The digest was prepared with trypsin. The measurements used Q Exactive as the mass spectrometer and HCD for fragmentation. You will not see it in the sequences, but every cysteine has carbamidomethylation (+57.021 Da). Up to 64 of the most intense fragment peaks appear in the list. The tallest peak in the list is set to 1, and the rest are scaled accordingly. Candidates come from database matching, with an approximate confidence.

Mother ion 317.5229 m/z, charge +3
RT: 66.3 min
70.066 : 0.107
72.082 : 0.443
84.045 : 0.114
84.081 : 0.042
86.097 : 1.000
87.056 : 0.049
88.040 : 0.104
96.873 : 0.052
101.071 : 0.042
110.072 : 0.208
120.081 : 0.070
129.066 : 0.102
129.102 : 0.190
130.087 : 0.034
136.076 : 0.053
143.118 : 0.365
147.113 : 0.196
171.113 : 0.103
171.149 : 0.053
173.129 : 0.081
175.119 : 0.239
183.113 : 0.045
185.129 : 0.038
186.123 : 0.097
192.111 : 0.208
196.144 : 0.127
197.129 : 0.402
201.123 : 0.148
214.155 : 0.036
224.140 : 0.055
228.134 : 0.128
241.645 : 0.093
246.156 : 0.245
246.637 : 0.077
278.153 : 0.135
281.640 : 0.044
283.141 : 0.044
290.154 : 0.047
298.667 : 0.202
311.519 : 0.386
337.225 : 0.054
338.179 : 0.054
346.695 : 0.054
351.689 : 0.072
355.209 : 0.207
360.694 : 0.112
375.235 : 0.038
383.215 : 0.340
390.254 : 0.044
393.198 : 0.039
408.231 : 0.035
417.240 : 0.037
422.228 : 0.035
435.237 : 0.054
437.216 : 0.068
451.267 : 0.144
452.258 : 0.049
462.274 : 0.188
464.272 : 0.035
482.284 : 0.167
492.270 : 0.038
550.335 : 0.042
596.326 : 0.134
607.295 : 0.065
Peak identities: 175.119 = y1, 246.156 = y2, 383.215 = y3, 192.111 = y3²⁺, 482.284 = y4, 241.645 = y4²⁺, 596.326 = y5, 298.667 = y5²⁺, 355.209 = y6²⁺, 464.272 = y4-H2O, 290.154 = y5-NH3²⁺, 346.695 = y6-NH3²⁺, 224.140 = b2-H2O, 337.225 = b3-H2O, 451.267 = b4-H2O, 550.335 = b5-H2O, 101.071 = a1, 214.155 = a2, 311.519 = prec-H2O³⁺, 228.134 = int LN, 72.082 = imm(V), 84.045 = imm(Q-NH3), 86.097 = imm(L/I), 87.056 = imm(N), 110.072 = imm(H)
Top candidate: QILNVHAR
Est. probability: 0.99
Chemical formula: C41H71N15O11; Share of listed intensity explained: 56%; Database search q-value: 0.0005